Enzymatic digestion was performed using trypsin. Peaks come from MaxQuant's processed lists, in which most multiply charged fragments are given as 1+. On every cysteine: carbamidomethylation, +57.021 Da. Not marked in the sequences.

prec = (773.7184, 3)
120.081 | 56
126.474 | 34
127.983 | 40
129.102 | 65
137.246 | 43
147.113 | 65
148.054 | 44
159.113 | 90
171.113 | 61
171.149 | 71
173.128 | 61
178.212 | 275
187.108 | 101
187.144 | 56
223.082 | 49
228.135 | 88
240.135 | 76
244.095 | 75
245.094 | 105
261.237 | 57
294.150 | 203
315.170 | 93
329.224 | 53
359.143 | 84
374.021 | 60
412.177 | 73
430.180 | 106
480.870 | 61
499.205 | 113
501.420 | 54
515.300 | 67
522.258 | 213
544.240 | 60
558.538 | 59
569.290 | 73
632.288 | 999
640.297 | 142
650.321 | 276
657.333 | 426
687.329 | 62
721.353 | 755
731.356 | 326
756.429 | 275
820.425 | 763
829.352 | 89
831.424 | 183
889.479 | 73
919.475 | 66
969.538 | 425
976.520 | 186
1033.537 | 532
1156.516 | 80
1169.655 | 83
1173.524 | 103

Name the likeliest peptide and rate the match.
VSAGDLNPM[Oxidation]NASIGGVVAQEVM[Oxidation]K
Chance of being right: 99%

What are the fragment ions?
129.102 is y1-H2O, 147.113 is y1, 159.113 is a2, 171.113 is internal IG, 187.108 is b2, 228.135 is internal LN, 240.135 is b3-H2O, 244.095 is internal AGD, 245.094 is internal PM[Oxidation], 294.150 is y2, 315.170 is b4, 412.177 is b5-H2O, 430.180 is internal PM[Oxidation]NA, 522.258 is y4, 640.297 is b7-NH3, 650.321 is y5, 657.333 is b7, 721.353 is y6, 756.429 is y7-CH4SO, 820.425 is y7, 919.475 is y8, 969.538 is y10-CH4SO, 976.520 is y9, 1033.537 is y10, 1156.516 is b12-NH3, 1169.655 is y12-CH4SO, 1173.524 is b12

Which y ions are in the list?
y1, y2, y4, y5, y6, y7, y8, y9 and y10.

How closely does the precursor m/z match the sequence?
Since the calculated m/z is 773.7155, the error works out to +3.8 ppm.

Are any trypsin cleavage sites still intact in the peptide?
None were missed.

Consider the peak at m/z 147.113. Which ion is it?
m/z 147.113 corresponds to y1, i.e. the last residue (K), charge 1+.